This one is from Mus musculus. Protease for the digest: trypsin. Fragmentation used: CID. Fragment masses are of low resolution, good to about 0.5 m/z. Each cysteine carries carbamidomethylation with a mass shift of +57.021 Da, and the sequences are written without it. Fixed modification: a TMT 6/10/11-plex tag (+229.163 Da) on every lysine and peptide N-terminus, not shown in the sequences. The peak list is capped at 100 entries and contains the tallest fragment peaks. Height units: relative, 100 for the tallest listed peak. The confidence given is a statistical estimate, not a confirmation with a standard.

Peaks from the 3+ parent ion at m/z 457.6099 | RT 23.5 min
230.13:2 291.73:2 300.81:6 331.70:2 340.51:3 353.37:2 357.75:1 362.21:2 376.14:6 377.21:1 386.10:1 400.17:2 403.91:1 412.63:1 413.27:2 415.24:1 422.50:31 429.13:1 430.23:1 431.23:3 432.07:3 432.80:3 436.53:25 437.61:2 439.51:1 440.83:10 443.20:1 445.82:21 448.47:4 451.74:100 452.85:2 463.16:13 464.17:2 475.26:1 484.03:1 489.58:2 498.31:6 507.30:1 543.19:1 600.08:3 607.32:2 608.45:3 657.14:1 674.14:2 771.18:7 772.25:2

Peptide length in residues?
Number of residues: 9.

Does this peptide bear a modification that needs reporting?
No reportable modification.

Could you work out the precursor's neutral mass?
The expression (m/z − 1.00728) × 3 evaluates to 1369.808 Da.

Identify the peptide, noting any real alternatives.
SLIGGNHSK
Certainty: secure, 99%

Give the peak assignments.
y1 376.14, y1 13C 377.21, precursor-H2O³⁺ 451.74, y2 463.16, y2 13C 464.17, b8²⁺ 498.31

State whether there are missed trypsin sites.
None present.

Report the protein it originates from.
SLIT and NTRK-like protein 4 (Slitrk4, Q810B8), residues 793 to 801.

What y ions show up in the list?
y1 and y2.

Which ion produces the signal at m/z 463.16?
m/z: 463.16 | Ion: y2 | Description: the last 2 residues (SK), charge 1+